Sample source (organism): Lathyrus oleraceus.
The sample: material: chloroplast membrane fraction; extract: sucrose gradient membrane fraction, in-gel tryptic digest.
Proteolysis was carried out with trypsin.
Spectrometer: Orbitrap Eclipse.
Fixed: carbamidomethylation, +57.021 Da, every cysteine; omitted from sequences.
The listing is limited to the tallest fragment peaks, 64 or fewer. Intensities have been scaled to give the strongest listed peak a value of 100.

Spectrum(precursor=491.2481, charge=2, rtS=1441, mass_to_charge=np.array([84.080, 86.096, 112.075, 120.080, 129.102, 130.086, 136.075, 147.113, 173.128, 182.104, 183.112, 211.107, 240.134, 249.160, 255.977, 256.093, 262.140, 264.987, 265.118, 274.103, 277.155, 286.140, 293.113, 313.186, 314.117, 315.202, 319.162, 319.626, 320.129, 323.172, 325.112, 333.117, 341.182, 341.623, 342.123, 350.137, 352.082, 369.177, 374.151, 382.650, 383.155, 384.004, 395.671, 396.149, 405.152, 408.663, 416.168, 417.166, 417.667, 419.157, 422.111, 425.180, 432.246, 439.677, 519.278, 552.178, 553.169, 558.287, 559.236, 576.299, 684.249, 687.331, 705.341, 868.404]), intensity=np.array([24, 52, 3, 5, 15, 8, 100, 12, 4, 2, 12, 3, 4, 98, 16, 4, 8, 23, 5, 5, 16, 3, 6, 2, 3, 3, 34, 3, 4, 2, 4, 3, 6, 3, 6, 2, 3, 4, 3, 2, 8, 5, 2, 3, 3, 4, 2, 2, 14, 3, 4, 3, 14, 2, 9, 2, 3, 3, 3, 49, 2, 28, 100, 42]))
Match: LYEGSIGDK [99%]
Mass error: +0.2 ppm | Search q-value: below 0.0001 | Taxon: Pisum sativum | Measured neutral mass: 980.482 Da | Stretches of unproven order: none
Labelled peaks: 84.080 = imm. K-NH3 | 86.096 = imm. L/I | 129.102 = y1-H2O | 130.086 = y1-NH3 | 136.075 = imm. Y | 147.113 = y1 | 249.160 = a2 | 256.093 = int EGS-H2O | 262.140 = y2 | 265.118 = int YE-CO | 274.103 = int EGS | 277.155 = b2 | 286.140 = int IGD | 293.113 = int YE | 319.162 = y3 | 350.137 = int YEG | 432.246 = y4 | 519.278 = y5 | 558.287 = y6-H2O | 576.299 = y6 | 687.331 = y7-H2O | 705.341 = y7 | 868.404 = y8